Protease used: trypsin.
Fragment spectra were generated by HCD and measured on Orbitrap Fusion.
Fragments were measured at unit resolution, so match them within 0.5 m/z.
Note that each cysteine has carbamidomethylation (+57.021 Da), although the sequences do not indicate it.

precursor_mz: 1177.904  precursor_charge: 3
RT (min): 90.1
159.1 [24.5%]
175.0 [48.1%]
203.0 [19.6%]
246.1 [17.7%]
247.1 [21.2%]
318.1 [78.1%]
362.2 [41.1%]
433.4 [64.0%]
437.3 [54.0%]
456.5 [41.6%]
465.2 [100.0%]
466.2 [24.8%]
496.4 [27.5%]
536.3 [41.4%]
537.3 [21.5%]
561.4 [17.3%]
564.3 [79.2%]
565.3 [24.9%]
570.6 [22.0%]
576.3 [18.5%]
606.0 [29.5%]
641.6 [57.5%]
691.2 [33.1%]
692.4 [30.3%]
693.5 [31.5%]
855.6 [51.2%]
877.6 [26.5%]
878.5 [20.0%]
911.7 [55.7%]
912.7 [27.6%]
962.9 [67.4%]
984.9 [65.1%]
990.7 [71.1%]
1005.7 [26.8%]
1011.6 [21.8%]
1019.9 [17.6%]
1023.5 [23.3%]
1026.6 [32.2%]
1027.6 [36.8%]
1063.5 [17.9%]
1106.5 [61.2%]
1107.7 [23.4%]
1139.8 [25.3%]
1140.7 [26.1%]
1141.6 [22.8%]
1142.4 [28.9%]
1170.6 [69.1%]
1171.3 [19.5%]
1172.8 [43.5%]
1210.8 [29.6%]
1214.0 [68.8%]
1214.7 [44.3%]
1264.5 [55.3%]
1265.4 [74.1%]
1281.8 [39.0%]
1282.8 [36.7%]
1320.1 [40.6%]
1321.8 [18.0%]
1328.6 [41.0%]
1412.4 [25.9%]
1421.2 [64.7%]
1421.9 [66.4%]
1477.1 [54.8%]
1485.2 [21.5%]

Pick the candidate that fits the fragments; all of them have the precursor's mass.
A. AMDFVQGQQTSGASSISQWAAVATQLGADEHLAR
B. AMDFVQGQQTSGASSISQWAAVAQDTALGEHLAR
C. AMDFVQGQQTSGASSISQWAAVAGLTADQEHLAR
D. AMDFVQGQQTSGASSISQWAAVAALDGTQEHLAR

D fits best.

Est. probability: 0.99
Fragment assignments: 246.1 = y(2) | 496.4 = y(4) | 1026.6 = y(9) | 1139.8 = y(10) | 570.6 = y(10)++ | 1210.8 = y(11) | 606.0 = y(11)++ | 1281.8 = y(12) | 962.9 = y(18)++ | 1214.0 = y(24)++ | 1264.5 = y(25)++ | 1328.6 = y(26)++ | 1421.2 = y(28)++ | 1485.2 = y(29)++ | 1023.5 = y(30)+++ | 203.0 = b(2) | 318.1 = b(3) | 465.2 = b(4) | 564.3 = b(5) | 692.4 = b(6) | 1106.5 = b(10) | 1005.7 = b(19)++ | 175.0 = y(1) or a(2) | 159.1 = imm(W) | 466.2 = b(4) isotope | 565.3 = b(5) isotope | 1107.7 = b(10) isotope | 1282.8 = y(12) isotope